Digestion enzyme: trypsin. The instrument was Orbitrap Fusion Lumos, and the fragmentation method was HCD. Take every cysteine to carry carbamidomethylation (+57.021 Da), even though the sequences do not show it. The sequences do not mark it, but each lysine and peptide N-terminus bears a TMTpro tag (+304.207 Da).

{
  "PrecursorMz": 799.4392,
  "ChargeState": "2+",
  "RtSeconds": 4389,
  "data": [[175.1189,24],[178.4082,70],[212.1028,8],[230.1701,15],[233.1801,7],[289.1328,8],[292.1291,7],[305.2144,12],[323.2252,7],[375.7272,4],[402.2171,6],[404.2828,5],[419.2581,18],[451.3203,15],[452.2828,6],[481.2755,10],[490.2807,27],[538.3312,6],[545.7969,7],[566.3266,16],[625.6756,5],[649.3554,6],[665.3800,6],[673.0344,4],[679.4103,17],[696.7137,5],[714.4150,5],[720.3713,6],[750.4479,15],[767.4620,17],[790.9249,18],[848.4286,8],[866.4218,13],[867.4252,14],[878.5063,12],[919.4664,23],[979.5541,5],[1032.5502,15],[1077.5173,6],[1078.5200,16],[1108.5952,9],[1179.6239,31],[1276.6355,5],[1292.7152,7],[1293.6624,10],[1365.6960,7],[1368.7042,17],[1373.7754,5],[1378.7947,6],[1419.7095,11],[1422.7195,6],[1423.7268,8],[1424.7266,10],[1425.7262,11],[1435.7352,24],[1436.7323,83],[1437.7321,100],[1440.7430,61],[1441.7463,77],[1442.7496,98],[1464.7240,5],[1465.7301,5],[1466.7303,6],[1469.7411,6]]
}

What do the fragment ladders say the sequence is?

With a charge of 2+, the precursor at m/z 799.4392 amounts to 1596.864 Da as a neutral molecule.

Stepping through the y ions from the C-terminus, beginning from water plus a proton (19.018):
y1 175.1189: +156.1011 = R
y? 490.2807: +315.1618 = a gap that this step does not resolve
y? 720.3713: +230.0906 = maybe E + T, or M + V; order not shown
y? 848.4286: +128.0573 = Q
y? 919.4664: +71.0378 = A
y? 1032.5502: +113.0838 = L/I
What remains between the final y ion and the whole peptide (MH+)? 565.32 = maybe F + N, after taking off the terminal +304.21; order not shown

The b series goes from the N-terminus, and its starting value is a proton (1.007):
b1 419.2581: +418.2508 = N with the terminal +304.21
b2 566.3266: +147.0685 = F
b3 679.4103: +113.0837 = L/I
b4 750.4479: +71.0376 = A
b5 878.5063: +128.0584 = Q
b6 979.5541: +101.0478 = T
b7 1108.5952: +129.0411 = E
b8 1179.6239: +71.0287 = A
b9 1292.7152: +113.0913 = L/I
Remaining mass between the last b ion and MH+ - H2O: 287.15 = maybe M + R, or T + W; order not shown

Across the two ladders, b 1292.7152 to the complement of y 175.1189: 131.04 = M

This spectrum was matched to NFLAQTEALMR, which has a computed mass of 1596.862 Da. The mass differences alone cannot distinguish L from I.

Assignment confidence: firm, 99%
What each peak is: 1179.6239 = b8, 490.2807 = y4, 175.1189 = y1, 919.4664 = y8, 419.2581 = b1, 790.9249 = precursor-NH3++, 679.4103 = b3, 566.3266 = b2, 1032.5502 = y9, 750.4479 = b4, 305.2144 = tag ion, 878.5063 = b5, 1108.5952 = b7, 289.1328 = y2-NH3, 848.4286 = y7, 1292.7152 = b9, 538.3312 = a2, 720.3713 = y6, 402.2171 = y3-NH3, 979.5541 = b6